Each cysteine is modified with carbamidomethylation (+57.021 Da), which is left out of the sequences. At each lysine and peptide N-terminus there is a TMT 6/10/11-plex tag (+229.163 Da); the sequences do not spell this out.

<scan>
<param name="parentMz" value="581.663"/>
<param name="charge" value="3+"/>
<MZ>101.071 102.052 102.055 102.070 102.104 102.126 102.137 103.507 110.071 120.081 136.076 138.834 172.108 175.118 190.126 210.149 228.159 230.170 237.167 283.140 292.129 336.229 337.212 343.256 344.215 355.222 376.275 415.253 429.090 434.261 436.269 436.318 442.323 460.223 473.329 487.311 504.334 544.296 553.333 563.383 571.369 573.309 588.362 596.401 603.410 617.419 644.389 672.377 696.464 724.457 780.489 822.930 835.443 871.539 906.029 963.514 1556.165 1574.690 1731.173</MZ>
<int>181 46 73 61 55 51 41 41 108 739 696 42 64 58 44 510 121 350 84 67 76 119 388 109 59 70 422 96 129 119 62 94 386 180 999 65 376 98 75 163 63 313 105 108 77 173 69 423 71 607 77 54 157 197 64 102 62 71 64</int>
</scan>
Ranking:
- DDLVYQYLQK (firm, 99%)
PTMs: only the fixed ones | Cleavages seen: 8 of 9 | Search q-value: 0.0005 | Protein match: NHL repeat containing 2 (Nhlrc2, A0ABK0M4I3) | Precursor neutral mass: 1741.967 Da | Order not shown by the fragments: D1-D2
Interpreted peaks: {"imm Q": 101.071, "imm Y": 136.076, "tag ion": 230.170, "y1": 376.275, "b2": 460.223, "y2-NH3": 487.311, "y2": 504.334, "b3": 573.309, "y3": 617.419, "b4": 672.377, "y4": 780.489, "b5": 835.443}

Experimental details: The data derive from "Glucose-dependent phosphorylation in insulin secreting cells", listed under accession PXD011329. Organism: Rattus norvegicus. RIPA lysis, TCEP reduction, iodoacetamide alkylation, methanol/chloroform precipitation, trypsin/LysC digestion, TMT10plex labelling and pooling, TiO2 phosphopeptide enrichment; nano RP-LC MS/MS on an LTQ Orbitrap Elite with C18 PepMap columns. Sample conditions: strain: INS-1E; material: cell lysate; medium: Krebs-Ringer bicarbonate HEPES buffer; multiplexed conditions: high glucose 16.7 mM and low glucose 2.5 mM at 5, 30 and 60 min. The sample was digested using trypsin. Instrument for these spectra: LTQ Orbitrap Elite.